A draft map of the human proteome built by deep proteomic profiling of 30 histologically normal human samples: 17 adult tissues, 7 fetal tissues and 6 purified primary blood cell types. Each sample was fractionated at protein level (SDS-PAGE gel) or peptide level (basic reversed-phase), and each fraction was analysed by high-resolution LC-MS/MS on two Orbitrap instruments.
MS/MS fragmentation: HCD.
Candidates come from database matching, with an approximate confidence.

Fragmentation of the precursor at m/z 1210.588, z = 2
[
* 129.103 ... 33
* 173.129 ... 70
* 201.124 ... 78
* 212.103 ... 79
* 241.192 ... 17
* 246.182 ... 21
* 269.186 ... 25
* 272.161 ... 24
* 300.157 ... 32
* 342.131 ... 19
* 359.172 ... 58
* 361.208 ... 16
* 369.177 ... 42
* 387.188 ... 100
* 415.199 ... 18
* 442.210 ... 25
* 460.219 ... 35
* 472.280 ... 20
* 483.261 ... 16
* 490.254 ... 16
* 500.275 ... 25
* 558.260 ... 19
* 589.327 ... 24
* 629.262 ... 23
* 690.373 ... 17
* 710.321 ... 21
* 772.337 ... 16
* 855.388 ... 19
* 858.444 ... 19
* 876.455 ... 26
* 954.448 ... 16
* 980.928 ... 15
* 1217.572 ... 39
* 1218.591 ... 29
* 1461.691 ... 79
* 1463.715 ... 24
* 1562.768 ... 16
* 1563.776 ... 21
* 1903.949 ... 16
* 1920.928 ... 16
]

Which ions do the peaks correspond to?
173.129: a2
201.124: b2
212.103: internal-PN
246.182: y2
272.161: b3
300.157: internal-LAD
342.131: internal-PDE
359.172: internal-PNF
361.208: y3
369.177: b4-H2O
387.188: b4
460.219: internal-PNFT
472.280: a5
490.254: y4
500.275: b5
589.327: y5
629.262: internal-PDEWT
690.373: y6
772.337: internal-PFPDEW
858.444: b8
876.455: y7
1217.572: y10
1461.691: y12
1562.768: y13
1563.776: y13 13C
1920.928: y16

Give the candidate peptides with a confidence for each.
SLADLPNFTPFPDEWTVEDKV - firm, 99%

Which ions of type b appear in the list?
b2, b3, b4, b5 and b8.

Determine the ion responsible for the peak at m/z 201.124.
The identity of the m/z 201.124 peak is b2: the first 2 residues (SL), charge 1+.